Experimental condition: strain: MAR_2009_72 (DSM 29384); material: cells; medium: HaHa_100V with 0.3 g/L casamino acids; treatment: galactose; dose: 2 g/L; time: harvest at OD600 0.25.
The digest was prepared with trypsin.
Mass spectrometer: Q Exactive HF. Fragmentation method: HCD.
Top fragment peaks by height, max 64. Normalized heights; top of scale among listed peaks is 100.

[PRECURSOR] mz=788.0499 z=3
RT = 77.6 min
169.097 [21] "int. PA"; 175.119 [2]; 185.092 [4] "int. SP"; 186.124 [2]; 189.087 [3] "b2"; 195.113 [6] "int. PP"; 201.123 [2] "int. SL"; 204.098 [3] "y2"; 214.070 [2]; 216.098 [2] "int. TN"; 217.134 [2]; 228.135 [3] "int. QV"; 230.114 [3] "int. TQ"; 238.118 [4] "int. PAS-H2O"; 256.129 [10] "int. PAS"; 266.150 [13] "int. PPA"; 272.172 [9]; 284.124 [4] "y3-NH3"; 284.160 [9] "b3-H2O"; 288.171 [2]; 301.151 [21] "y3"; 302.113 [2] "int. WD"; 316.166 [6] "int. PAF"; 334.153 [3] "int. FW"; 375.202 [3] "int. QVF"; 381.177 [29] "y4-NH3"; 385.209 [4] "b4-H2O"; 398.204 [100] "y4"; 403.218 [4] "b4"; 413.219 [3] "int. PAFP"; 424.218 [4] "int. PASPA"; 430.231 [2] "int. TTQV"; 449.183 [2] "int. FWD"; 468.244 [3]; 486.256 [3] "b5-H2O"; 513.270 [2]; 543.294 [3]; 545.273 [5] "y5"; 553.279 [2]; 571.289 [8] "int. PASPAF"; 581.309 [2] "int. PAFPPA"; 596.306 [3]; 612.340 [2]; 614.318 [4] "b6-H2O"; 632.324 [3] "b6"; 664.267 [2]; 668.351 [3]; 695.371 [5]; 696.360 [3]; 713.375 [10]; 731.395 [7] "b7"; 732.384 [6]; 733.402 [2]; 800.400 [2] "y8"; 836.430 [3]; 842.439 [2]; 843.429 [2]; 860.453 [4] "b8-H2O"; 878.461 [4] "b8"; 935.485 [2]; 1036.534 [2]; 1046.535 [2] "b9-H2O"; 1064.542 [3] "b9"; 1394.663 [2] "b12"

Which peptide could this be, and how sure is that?
TSLTTQVFWDTNPASPAFPPAN (high, 99%)

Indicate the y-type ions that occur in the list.
y2, y3, y4, y5 and y8.

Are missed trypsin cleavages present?
Count: 0.